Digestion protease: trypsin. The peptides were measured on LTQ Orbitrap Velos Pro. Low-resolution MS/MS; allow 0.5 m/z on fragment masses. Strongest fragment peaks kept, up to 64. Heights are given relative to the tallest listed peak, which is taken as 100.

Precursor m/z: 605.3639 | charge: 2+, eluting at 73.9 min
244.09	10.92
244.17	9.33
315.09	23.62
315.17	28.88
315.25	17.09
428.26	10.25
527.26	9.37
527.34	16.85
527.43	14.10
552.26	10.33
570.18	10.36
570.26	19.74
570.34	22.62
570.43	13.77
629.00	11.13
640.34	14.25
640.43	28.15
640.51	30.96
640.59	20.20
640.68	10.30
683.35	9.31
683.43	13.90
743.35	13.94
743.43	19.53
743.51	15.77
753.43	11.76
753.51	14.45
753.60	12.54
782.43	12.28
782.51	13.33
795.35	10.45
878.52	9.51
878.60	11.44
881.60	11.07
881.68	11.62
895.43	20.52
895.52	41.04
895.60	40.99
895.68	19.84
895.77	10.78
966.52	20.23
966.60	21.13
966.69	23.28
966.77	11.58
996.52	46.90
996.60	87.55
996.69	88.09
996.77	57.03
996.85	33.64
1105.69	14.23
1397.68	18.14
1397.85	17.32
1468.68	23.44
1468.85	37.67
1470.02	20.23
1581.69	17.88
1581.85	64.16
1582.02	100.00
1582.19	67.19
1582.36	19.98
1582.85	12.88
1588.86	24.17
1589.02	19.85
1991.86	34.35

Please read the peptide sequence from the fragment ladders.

The neutral mass of the precursor (m/z 605.3639, 2+) is 1208.713 Da.

y ions: C-terminus first, starting mass water plus a proton (19.018):
y2 244.09: +225.07 = a gap consistent with K/Q + P
y3 315.17: +71.08 = A
y4 428.26: +113.09 = L/I
y5 527.34: +99.08 = V
y6 640.51: +113.17 = L/I
y7 753.51: +113.00 = L/I
y8 881.68: +128.17 = K/Q
y9 996.69: +115.01 = D
Going from the last y ion to the whole peptide (MH+): 213.03 = a gap consistent with G + R, or N + V

The b ions, taken from the N-terminus, build up from a proton (1.007):
b(n) 570.34: +569.33 = a stretch of undetermined residues
b(n) 683.43: +113.09 = L/I
b(n) 782.51: +99.08 = V
b(n) 895.52: +113.01 = L/I
b(n) 966.69: +71.17 = A
The last b ion falls 225.02 short of MH+ minus water, which corresponds to a gap consistent with K/Q + P

Putting the steps together: (213.03 Da)D(K/Q)LLVLA(225.07 Da). This is not a full sequence. Leu and Ile weigh the same, so both are written L.

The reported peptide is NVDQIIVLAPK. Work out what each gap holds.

- NV: calculated 213.111, observed 213.03
- PK: calculated 225.148, observed 225.07
Whole peptide: calculated 1208.713 Da, measured 1208.713.

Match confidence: 0.99
Peak labels:
| m/z | ion |
|---|---|
| 244.09 | y2 |
| 315.17 | y3 |
| 428.26 | y4 |
| 527.34 | y5 |
| 552.26 | b5-H2O |
| 570.34 | b5 |
| 640.51 | y6 |
| 683.43 | b6 |
| 753.51 | y7 |
| 782.51 | b7 |
| 878.60 | b8-NH3 |
| 881.68 | y8 |
| 895.52 | b8 |
| 966.69 | b9 |
| 996.69 | y9 |